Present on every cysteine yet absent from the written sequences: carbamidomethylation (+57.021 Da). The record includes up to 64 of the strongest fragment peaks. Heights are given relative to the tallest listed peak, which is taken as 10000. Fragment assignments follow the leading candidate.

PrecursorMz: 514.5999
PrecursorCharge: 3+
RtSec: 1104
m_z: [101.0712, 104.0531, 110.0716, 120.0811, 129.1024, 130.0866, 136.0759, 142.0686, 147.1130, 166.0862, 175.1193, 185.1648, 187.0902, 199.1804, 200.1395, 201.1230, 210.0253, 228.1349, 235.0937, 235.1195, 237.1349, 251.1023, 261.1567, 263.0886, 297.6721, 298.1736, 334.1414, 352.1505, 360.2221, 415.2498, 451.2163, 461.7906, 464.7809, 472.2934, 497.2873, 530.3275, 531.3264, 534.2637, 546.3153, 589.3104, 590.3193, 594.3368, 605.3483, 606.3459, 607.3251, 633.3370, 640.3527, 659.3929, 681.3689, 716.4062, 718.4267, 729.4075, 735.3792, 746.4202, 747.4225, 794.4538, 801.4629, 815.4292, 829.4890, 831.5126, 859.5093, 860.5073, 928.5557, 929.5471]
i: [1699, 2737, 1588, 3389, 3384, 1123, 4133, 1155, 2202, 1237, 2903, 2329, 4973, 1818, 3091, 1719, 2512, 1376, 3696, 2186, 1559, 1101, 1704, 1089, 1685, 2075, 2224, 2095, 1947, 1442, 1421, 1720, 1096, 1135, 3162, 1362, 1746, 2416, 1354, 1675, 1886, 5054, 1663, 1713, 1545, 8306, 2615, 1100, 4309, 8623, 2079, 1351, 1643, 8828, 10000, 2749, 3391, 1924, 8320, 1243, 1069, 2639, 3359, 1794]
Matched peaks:
y6 716.4062
y7 829.4890
immonium Y 136.0759
a2 235.0937
y8 928.5557
y1 175.1193
immonium M 104.0531
y11^2 640.3527
int. TSY-H2O 334.1414
int. TSY 352.1505
y4 531.3264
immonium Q 101.0712
y7^2 415.2498
int. TSYV 451.2163
y9^2 546.3153
y5 659.3929
y8^2 464.7809
b2 263.0886
Leading candidate: MMTSYVIGQEVKR
Match confidence: 99%
Modified residues: none
Molecular formula: C66H112N18O20S2
Monoisotopic mass: 1540.7742 Da
Backbone bonds with an ion: 8 of 12
Organism: Vibrio cholerae
Stretches of unproven order: T3-S4, E10-K12
Another precursor seems to contribute: ERFTVLISPHVNK (3+), giving y1 147.1130, y2 261.1567, y3 360.2221, y4 497.2873, y5 594.3368, b5 633.3370, y6 681.3689, b6 746.4202, y7 794.4538, b7 859.5093

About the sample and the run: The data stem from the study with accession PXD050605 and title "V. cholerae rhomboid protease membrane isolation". Sample from Vibrio cholerae O1 biovar El Tor str. N16961. Peptides were generated by digestion with trypsin. The instrument was Orbitrap Fusion Lumos.